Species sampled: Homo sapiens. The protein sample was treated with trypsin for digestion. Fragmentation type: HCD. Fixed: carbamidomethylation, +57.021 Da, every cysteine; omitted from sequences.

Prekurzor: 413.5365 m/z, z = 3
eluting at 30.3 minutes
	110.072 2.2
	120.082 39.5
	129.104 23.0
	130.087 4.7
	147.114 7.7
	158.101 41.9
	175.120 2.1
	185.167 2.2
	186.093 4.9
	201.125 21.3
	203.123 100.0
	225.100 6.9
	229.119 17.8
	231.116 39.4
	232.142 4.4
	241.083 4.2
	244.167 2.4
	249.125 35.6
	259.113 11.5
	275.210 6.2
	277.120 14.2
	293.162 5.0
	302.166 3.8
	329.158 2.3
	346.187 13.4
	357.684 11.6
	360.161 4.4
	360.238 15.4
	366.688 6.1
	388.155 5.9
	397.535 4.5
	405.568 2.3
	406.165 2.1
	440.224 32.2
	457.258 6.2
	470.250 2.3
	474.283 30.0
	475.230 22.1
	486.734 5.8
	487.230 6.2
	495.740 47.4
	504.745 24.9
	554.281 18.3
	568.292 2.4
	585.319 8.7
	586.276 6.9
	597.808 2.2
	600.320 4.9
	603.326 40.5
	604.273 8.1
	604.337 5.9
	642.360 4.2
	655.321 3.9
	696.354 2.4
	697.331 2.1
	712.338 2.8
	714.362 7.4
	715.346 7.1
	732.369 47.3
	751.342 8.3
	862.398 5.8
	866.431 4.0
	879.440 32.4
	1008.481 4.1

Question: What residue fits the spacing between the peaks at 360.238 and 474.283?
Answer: The residue mass of asparagine (N) is 114.043, which matches the gap of 114.045.

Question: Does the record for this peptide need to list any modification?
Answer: Yes, this peptide carries deamidation on Q3.

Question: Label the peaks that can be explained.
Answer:
- 147.114: y1 +K
- 360.238: y3 +GR
- 474.283: y4 +N
- 603.326: y5 +E
- 302.166: y5(2+)
- 732.369: y6 +E
- 366.688: y6(2+)
- 879.440: y7 +F
- 440.224: y7(2+)
- 1008.481: y8 +Q(deam)
- 504.745: y8(2+)
- 554.281: y9(2+) +V
- 231.116: b2 +MV
- 360.161: b3 +Q(deam)
- 129.104: y1-H2O
- 130.087: y1-NH3
- 457.258: y4-NH3
- 585.319: y5-H2O
- 293.162: y5-H2O(2+)
- 714.362: y6-H2O
- 715.346: y6-NH3
- 357.684: y6-H2O(2+)
- 495.740: y8-H2O(2+)
- 203.123: a2
- 201.125: internal VQ(deam)-CO
- 229.119: internal VQ(deam)
- 249.125: internal Q(deam)F-CO
- 277.120: internal Q(deam)F
- 388.155: internal Q(deam)FE-H2O
- 406.165: internal Q(deam)FE
- 120.082: imm F

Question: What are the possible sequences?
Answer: MVQ(deam)FEENGRK, high, 99%

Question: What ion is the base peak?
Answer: That peak, m/z 203.123, is a2: the first 2 residues (MV), charge 1+, minus CO.